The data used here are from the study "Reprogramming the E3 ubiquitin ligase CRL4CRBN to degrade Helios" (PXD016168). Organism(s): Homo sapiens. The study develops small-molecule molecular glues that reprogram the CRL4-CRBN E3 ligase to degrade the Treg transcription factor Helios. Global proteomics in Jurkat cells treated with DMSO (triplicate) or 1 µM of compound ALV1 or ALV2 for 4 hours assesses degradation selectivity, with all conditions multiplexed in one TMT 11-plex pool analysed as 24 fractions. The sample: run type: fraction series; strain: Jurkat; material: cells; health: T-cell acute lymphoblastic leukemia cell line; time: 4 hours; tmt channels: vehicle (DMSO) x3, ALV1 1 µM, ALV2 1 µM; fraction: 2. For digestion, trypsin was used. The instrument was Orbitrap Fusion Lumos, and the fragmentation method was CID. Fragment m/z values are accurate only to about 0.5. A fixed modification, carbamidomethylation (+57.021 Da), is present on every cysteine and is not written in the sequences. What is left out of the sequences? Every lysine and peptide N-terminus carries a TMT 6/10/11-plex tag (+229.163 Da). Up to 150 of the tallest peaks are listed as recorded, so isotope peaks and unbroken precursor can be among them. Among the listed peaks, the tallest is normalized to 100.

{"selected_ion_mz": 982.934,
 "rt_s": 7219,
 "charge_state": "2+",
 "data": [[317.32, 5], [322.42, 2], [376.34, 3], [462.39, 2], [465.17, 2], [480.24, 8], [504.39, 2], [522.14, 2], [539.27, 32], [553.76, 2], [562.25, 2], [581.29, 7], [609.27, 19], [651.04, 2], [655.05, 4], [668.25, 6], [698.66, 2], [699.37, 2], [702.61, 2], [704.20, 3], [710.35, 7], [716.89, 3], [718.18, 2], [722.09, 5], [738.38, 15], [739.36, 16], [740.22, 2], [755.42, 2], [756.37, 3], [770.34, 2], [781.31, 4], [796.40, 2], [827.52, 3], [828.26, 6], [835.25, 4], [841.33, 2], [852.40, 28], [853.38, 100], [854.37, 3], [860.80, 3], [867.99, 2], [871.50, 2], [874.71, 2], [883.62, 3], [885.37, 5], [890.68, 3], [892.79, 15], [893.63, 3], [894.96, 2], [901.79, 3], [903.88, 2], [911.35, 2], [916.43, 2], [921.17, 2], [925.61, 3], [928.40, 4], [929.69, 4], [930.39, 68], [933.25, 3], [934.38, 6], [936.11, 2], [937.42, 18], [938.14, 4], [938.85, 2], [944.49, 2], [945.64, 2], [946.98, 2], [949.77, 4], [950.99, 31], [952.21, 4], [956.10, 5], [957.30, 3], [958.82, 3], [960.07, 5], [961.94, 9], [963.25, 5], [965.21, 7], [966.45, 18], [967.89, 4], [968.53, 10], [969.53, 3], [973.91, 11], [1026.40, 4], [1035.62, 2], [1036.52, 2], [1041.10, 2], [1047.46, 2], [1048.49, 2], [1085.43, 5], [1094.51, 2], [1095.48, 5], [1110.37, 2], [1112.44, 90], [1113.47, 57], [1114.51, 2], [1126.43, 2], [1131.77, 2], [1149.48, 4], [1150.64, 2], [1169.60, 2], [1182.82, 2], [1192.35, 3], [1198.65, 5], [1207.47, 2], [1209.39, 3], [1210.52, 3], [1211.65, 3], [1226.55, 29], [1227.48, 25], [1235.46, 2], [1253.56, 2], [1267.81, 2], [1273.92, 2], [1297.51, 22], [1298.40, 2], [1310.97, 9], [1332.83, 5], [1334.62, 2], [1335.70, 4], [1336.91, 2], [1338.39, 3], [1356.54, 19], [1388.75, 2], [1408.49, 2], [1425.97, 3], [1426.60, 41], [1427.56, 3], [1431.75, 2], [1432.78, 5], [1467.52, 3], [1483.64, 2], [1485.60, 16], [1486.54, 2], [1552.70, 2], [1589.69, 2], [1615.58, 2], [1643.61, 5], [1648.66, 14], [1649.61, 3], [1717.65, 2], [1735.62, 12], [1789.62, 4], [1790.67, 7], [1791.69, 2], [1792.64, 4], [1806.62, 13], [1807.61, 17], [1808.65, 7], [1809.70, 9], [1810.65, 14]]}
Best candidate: SYEEDMEIAEGCFR [very high, 99%]
PTMs: only the fixed ones; Chemical formula: C80[13C]4H126N19[15N]O30S2; Monoisotopic mass: 1963.8495 Da; Backbone bonds with an ion: 12 of 13; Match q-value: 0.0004; Protein: RNA helicase aquarius (AQR, O60306); Protein positions: 986-999; Residues whose order the peaks leave open: M6-E7
Assigned peaks: 317.32 (b1), 462.39 (b2-H2O), 480.24 (b2), 522.14 (y4-NH3), 539.27 (y4), 581.29 (a3), 609.27 (b3), 668.25 (y5), 710.35 (a4), 738.38 (b4), 739.36 (y6), 740.22 (y6 iso1), 852.40 (y7), 853.38 (b5), 854.37 (b5 iso1), 966.45 (b6-H2O), 973.91 (p-H2O^2+), 1085.43 (a7), 1112.44 (y9), 1226.55 (b8), 1227.48 (y10), 1297.51 (b9), 1298.40 (b9 iso1), 1356.54 (y11), 1426.60 (b10), 1427.56 (b10 iso1), 1467.52 (y12-H2O), 1483.64 (b11), 1485.60 (y12), 1486.54 (y12 iso1), 1643.61 (b12), 1648.66 (y13), 1649.61 (y13 iso1), 1790.67 (b13), 1791.69 (b13 iso1)